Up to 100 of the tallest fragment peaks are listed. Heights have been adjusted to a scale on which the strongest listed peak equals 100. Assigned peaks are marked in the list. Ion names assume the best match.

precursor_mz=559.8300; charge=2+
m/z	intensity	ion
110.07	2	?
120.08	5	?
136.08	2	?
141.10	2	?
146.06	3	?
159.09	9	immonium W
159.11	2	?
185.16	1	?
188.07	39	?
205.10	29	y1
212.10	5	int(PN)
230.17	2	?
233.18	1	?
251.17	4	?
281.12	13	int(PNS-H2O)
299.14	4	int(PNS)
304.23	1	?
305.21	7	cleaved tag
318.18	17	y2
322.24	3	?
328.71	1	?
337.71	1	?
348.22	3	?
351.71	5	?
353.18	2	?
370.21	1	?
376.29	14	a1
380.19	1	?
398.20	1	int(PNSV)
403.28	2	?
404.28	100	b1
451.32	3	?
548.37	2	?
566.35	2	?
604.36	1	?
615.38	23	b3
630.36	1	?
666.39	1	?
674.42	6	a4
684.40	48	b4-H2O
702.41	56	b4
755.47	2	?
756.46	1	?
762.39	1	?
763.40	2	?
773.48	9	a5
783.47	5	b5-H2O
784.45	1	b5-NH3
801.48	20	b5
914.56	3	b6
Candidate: [+304.2071]-VPNSVLW
Conf.: probable, 95%
Modified residues: a TMTpro tag on the N-terminus
Elemental formula: C47[13C]7H84N10[15N]2O13
Calculated monoisotopic mass: 1117.6456 Da
Matched intensity: 79%
Backbone bonds with an ion: 5 of 6
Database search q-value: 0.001
Protein match: UDP-N-acetylglucosamine--peptide N-acetylglucosaminyltransferase 110 kDa subunit (Ogt, P56558)
Position in protein: 858-864
Species: Rattus norvegicus
Peptide ends: one end was not made by the enzyme
Order taken from the database: P2-N3

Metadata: The sample was obtained from Rattus norvegicus. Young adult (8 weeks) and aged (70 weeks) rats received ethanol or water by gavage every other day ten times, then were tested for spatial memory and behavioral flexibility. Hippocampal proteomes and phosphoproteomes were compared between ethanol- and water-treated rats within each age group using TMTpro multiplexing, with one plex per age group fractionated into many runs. Recorded for this sample: material: hippocampus; time: aged (70 weeks old at start); tmt mix: ethanol gavage and water gavage rats; fraction: 10. Proteolysis was carried out with trypsin. Mass spectrometer: Q Exactive HF.